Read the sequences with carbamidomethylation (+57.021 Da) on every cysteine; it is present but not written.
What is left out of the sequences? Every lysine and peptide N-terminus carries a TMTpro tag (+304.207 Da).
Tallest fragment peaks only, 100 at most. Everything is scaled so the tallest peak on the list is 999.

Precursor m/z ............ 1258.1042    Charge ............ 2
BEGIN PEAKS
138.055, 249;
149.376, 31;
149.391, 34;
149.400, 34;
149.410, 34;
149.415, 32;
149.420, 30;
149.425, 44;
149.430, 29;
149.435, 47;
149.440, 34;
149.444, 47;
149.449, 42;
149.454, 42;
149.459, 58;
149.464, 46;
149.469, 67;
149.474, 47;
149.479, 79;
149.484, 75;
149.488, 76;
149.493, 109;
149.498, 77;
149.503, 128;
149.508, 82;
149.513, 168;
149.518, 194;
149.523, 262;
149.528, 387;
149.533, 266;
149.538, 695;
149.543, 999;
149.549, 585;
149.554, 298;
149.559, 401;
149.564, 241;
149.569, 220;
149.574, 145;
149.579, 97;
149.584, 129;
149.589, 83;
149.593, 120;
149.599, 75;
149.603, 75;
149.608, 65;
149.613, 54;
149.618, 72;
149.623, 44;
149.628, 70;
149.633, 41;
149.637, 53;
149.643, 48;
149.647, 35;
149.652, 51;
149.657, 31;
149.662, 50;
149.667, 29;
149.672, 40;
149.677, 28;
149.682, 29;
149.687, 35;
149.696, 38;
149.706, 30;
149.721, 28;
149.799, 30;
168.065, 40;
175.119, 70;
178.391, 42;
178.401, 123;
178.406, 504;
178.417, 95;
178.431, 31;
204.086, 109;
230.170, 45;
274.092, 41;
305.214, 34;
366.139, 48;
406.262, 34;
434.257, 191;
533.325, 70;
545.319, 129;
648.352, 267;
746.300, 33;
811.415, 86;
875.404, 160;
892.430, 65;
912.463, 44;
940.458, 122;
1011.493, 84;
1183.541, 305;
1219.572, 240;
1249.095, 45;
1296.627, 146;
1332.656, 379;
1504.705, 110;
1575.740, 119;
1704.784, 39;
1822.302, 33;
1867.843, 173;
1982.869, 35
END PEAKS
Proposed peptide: EVDYEAGDIPTEW(+31.99)EAWIR
P(correct): 0.85
Competing matches: none close
Modifications: dioxidation on W13
Elemental formula: C107[13C]7H164N24[15N]2O38
Theoretical neutral mass: 2514.1875 Da
Mass error: +2.5 ppm
Intensity explained: 25%
Bond coverage: 11 of 17
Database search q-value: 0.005
Taxon: Homo sapiens
Residues the ladder does not order: G7-D8, P10-E12, W13-E14, A15-I17
Annotation: 175.119 -> y1 | 305.214 -> whole tag | 406.262 -> a1 | 434.257 -> b1 | 533.325 -> b2 | 545.319 -> y4 | 648.352 -> b3 | 746.300 -> int PTEW(+31.99)EA | 811.415 -> b4 | 875.404 -> y6-NH3 | 892.430 -> y6 | 912.463 -> a5 | 940.458 -> b5 | 1011.493 -> b6 | 1183.541 -> b8 | 1219.572 -> y9 | 1249.095 -> prec-H2O^2+ | 1296.627 -> b9 | 1332.656 -> y10 | 1504.705 -> y12 | 1575.740 -> y13 | 1704.784 -> y14 | 1867.843 -> y15 | 1982.869 -> y16

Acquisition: Organism(s): Homo sapiens. Conditions of this sample: strain: HCT116; material: cell lysate; extract: soluble fraction after 48-58 °C heat gradient; multiplexed treatments: water control, O-acetyl-ADP-ribose, ADP-ribose, nicotinamide, NAD, AMP (1 mM each). Protein digestion was performed with trypsin. The fragmentation method was HCD, and the measurements were made on Orbitrap Fusion Lumos.